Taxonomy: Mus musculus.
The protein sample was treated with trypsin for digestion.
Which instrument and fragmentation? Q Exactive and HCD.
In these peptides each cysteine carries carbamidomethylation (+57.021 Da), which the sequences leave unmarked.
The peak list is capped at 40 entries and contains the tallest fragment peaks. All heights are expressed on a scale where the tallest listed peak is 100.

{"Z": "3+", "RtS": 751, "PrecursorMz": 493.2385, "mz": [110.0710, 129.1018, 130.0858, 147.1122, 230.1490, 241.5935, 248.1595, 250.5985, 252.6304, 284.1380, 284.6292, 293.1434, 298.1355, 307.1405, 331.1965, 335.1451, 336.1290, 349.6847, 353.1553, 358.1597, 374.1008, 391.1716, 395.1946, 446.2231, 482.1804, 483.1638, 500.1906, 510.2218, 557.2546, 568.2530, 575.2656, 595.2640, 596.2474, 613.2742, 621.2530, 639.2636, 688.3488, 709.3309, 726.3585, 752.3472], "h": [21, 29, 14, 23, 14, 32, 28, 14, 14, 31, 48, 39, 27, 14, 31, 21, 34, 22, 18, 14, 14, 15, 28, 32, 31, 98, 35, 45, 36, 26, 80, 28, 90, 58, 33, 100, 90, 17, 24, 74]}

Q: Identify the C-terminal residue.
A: The residue is lysine (K).

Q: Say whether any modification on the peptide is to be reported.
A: Yes, oxidation on M4 and oxidation on M10.

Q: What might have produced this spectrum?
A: {"QSHM(ox)LLIEDM(ox)TK": "confident"}

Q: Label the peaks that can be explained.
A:
147.1122 → y(1) +K
248.1595 → y(2) +T
395.1946 → y(3) +M(ox)
510.2218 → y(4) +D
639.2636 → y(5) +E
752.3472 → y(6) +I
353.1553 → b(3) +QSH
500.1906 → b(4) +M(ox)
250.5985 → b(4)^2
613.2742 → b(5) +L
307.1405 → b(5)^2
726.3585 → b(6) +L
129.1018 → y(1)-H2O
130.0858 → y(1)-NH3
230.1490 → y(2)-H2O
331.1965 → y(3)-CH4SO
446.2231 → y(4)-CH4SO
575.2656 → y(5)-CH4SO
621.2530 → y(5)-H2O
688.3488 → y(6)-CH4SO
335.1451 → b(3)-H2O
336.1290 → b(3)-NH3
482.1804 → b(4)-H2O
483.1638 → b(4)-NH3
241.5935 → b(4)-H2O^2
595.2640 → b(5)-H2O
596.2474 → b(5)-NH3
298.1355 → b(5)-H2O^2
709.3309 → b(6)-NH3
358.1597 → internal IED
110.0710 → H immonium

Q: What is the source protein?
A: Titin (Ttn, A2ASS6), residues 2414 to 2425.

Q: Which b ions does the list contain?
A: b3, b4, b5 and b6.

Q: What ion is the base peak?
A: The ion observed at m/z 639.2636 is y(5). It represents the last 5 residues (EDMTK), charge 1+.